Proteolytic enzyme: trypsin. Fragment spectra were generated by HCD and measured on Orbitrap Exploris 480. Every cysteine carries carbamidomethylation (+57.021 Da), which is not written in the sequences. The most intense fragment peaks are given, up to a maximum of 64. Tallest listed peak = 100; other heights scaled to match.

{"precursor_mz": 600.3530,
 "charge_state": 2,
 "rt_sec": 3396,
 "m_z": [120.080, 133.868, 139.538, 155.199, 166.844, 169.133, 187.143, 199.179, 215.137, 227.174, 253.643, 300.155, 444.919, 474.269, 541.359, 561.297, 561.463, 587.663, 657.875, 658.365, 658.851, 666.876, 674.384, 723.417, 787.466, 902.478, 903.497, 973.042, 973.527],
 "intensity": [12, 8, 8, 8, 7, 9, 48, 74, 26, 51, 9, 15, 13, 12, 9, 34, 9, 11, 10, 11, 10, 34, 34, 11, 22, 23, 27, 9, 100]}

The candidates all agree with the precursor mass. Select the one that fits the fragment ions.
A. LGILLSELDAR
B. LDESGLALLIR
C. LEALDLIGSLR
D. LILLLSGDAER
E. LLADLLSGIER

Candidate E. Matched b and y ions: 1 for A, 0 for B, 0 for C, 2 for D and 7 for E.

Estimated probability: 0.99
Peak identities: 973.53 is y(9); 199.18 is a(2); 227.17 is b(2); 561.30 is y(5); 674.38 is y(6); 902.48 is y(8); 787.47 is y(7); 300.16 is internal LAD; 474.27 is y(4)